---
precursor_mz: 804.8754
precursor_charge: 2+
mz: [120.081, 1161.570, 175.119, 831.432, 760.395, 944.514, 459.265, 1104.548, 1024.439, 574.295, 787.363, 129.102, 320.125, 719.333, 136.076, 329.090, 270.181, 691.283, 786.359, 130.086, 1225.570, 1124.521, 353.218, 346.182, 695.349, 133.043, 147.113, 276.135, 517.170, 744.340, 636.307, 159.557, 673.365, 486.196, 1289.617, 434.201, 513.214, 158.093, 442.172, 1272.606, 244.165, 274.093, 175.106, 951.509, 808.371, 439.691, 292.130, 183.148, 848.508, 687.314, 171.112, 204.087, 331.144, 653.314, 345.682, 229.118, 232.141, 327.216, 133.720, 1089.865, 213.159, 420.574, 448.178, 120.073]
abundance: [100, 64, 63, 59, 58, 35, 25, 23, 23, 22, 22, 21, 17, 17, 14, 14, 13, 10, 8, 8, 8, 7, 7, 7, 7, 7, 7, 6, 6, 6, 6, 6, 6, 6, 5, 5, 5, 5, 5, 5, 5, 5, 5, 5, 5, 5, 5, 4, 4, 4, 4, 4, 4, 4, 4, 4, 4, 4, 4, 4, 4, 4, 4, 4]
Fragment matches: {"175.119": "y1 +R", "232.141": "y2 +G", "346.182": "y3 +N", "459.265": "y4 +L", "574.295": "y5 +D", "673.365": "y6 +V", "760.395": "y7 +S", "831.432": "y8 +A", "944.514": "y9 +L", "1104.548": "y10 +C[+57.0215]", "1161.570": "y11 +G", "1289.617": "y12 +Q", "320.125": "b3 +DGF", "448.178": "b4 +Q", "158.093": "y1-NH3", "1272.606": "y12-NH3", "636.307": "y12-H2O^2+", "292.130": "a3", "229.118": "internal DL", "276.135": "internal FQ", "331.144": "internal GC[+57.0215]L", "120.081": "F immonium", "133.043": "C(cam) immonium"}
Possible sequences:
1. DGFQGC[+57.0215]LASVDLNGR, probability 99%
Chemical formula: C66H105N21O24S; Bond coverage: 12 of 14; Measured neutral mass: 1607.736 Da; Stretches of unproven order: D1-F3

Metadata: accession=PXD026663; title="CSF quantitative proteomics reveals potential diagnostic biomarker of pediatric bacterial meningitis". In terms of species, the sample is from Homo sapiens. For digestion, trypsin was used. Recorded on Q Exactive. The peak lists were processed by MaxQuant, which moves fragments of known charge to their 1+ m/z.